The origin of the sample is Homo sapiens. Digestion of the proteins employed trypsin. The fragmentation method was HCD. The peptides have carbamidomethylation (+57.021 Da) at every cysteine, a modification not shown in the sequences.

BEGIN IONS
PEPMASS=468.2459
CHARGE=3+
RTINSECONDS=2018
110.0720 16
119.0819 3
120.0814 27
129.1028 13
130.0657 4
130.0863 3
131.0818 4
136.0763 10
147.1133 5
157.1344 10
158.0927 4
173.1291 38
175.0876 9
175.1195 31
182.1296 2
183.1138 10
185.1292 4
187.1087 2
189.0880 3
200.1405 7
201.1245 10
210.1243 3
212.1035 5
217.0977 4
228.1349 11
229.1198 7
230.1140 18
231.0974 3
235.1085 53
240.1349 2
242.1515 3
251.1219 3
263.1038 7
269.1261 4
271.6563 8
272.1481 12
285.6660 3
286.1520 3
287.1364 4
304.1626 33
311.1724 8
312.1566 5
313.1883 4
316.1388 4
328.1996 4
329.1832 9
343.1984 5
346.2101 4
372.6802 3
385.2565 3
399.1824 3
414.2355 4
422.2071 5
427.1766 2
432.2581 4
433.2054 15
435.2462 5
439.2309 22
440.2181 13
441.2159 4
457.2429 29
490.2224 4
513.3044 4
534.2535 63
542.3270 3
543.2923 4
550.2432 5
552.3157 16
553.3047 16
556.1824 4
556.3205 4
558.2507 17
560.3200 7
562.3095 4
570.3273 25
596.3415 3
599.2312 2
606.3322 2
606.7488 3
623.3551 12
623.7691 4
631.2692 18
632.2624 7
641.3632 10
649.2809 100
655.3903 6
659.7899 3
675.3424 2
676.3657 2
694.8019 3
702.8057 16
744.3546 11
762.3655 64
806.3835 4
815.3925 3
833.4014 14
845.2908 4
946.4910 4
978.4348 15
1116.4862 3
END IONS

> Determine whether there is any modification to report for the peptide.
None to report.

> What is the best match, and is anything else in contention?
QVTQLAIDTEER - high

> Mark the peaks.
y1 +R = 175.1195, y2 +E = 304.1626, y3 +E = 433.2054, y4 +T = 534.2535, y5 +D = 649.2809, y6 +I = 762.3655, y7 +A = 833.4014, y8 +L = 946.4910, b2 +QV = 228.1349, b3 +T = 329.1832, b4 +Q = 457.2429, b5 +L = 570.3273, b6 +A = 641.3632, y1-NH3 = 158.0927, y2-H2O = 286.1520, y2-NH3 = 287.1364, y5-H2O = 631.2692, y5-H2O++ = 316.1388, y6-H2O = 744.3546, y6-H2O++ = 372.6802, y7-H2O = 815.3925, b2-H2O = 210.1243, b3-H2O = 311.1724, b3-NH3 = 312.1566, b4-H2O = 439.2309, b4-NH3 = 440.2181, b5-H2O = 552.3157, b5-NH3 = 553.3047, b6-H2O = 623.3551, a2 = 200.1405, int LA-CO = 157.1344, int VT-CO = 173.1291, int VT-H2O = 183.1138, int LA = 185.1292, int VT = 201.1245, int TQ-H2O = 212.1035, int ID = 229.1198, int TQ = 230.1140, int TE = 231.0974, int QL = 242.1515, int QLA = 313.1883, int TQL = 343.1984, int TQLA = 414.2355

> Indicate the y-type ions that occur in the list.
y1, y2, y3, y4, y5, y6, y7 and y8.

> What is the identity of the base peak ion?
The ion at m/z 649.2809 is y5, corresponding to the last 5 residues (DTEER), charge 1+.

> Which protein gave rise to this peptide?
Eukaryotic translation initiation factor 4 gamma 1 (EIF4G1, Q04637), residues 782 to 793.